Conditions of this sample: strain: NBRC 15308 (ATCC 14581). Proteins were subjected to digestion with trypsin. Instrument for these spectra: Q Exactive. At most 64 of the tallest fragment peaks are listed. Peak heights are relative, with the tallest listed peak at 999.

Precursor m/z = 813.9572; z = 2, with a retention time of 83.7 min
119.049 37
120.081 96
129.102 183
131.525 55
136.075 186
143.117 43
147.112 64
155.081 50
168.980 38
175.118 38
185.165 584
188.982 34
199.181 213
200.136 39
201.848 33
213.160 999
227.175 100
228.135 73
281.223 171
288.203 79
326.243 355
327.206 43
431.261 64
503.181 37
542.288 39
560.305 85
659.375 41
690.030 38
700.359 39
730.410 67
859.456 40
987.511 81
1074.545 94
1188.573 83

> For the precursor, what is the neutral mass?
The m/z less the proton mass (1.00728), all multiplied by 2, is 1625.900 Da.

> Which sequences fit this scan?
VLLLNSGAEAVENAVK, confident

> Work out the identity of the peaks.
129.10: y1-18
147.11: y1
185.17: a2
199.18: int(LL-28)
213.16: b2
227.18: int(LL)
228.14: int(LN)
326.24: b3
431.26: y4
542.29: y5-18
560.31: y5
659.38: y6
730.41: y7
859.46: y8
987.51: y10
1074.55: y11